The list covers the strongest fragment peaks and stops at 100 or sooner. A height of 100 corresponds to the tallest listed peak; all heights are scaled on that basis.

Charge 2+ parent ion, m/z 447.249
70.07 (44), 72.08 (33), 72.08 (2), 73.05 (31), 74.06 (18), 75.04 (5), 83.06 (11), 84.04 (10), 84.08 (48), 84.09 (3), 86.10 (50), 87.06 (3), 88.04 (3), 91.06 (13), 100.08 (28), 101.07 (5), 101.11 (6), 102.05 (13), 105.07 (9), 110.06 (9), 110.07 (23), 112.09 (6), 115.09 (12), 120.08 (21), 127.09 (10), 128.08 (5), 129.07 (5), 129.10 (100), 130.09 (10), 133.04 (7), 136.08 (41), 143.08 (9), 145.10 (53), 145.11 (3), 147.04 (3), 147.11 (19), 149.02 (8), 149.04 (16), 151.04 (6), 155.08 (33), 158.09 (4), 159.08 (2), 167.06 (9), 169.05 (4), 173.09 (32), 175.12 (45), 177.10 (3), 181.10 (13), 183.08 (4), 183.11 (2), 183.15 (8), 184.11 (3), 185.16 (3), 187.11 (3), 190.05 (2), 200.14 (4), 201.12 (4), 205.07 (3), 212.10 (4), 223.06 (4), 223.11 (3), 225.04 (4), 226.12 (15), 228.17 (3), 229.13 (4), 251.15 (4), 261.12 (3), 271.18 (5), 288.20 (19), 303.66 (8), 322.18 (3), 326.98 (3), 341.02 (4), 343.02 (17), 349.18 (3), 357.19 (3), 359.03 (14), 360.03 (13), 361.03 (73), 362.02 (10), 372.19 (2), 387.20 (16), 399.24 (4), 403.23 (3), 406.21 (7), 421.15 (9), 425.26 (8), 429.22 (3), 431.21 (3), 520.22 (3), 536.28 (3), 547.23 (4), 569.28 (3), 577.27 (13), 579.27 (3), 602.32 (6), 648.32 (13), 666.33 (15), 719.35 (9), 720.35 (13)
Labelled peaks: 70.07 = immonium P | 72.08 = immonium V | 84.08 = immonium K-NH3 | 101.11 = a1 | 129.10 = y1-H2O | 130.09 = y1-NH3 | 133.04 = immonium C(cam) | 136.08 = immonium Y | 147.11 = y1 | 228.17 = b2 | 406.21 = y3 | 569.28 = y4 | 648.32 = b5 | 666.33 = y5
Match: KVPYC(+57.02)VK
Confidence in the match: confident, 99%
Modifications: carbamidomethylation on C5; Bond coverage: 5 of 6; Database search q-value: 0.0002; Species: Homo sapiens; Stretches of unproven order: K1-V2

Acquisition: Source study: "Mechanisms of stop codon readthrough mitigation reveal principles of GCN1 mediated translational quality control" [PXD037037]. Species in the dataset: Caenorhabditis elegans and Homo sapiens. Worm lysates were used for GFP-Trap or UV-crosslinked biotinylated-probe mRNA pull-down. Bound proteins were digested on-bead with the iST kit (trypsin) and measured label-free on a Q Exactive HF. Peptides were generated by digestion with trypsin. Fragmentation by HCD; spectra measured on Q Exactive HF.